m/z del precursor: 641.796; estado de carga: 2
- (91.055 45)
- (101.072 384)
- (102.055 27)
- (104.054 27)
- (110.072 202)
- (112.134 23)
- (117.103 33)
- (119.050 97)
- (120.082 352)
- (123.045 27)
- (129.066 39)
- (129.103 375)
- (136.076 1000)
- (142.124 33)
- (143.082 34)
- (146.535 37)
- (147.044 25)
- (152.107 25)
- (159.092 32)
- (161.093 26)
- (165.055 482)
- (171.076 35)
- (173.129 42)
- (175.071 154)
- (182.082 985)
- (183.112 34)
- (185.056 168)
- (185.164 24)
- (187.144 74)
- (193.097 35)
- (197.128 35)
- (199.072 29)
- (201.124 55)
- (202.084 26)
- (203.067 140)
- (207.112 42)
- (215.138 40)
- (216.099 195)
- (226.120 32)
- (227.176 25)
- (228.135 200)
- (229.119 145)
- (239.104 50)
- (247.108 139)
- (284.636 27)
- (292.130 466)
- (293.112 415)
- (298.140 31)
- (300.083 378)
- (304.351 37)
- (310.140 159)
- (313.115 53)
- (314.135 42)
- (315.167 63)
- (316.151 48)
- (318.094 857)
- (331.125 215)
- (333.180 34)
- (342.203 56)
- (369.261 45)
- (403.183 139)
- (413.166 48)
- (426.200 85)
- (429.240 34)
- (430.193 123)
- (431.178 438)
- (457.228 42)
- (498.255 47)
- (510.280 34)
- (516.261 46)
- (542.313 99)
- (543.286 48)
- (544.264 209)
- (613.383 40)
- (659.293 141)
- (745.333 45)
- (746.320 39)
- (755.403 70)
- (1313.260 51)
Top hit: DSDLLDSQVQY
ID confidence: 0.99
Other candidates: none in contention
PTMs: none
Molecular formula: C54H83N13O23
Monoisotopic mass: 1281.5725 Da
Intensity explained: 69%
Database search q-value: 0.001
Organism: Homo sapiens
Stretches of unproven order: D1-S2, Q8-V9
Ion assignments: 136.08 [imm Y], 182.08 [y1], 318.09 [b3], 292.13 [y2-18], 431.18 [b4], 293.11 [y2-17], 101.07 [imm Q], 300.08 [b3-18], 331.13 [internal DSQ], 544.26 [b5], 228.14 [internal QV], 216.10 [internal SQ], 185.06 [b2-18], 310.14 [y2], 175.07 [a2], 229.12 [internal DL], 659.29 [b6], 203.07 [b2], 403.18 [a4], 430.19 [internal DSQV], 315.17 [internal SQV], 342.20 [internal DLL], 201.12 [internal DL-28], 313.12 [internal DSQ-18], 413.17 [b4-18], 316.15 [internal SDL], 457.23 [internal DLLD], 746.32 [b7], 298.14 [internal SDL-18], 227.18 [internal LL]

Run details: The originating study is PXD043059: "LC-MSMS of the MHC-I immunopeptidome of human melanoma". The biological source of the sample is Homo sapiens. Experimental condition: extract: MHC class I immunoprecipitated peptides. Undigested sample; no protease applied. Mass spectrometer: orbitrap.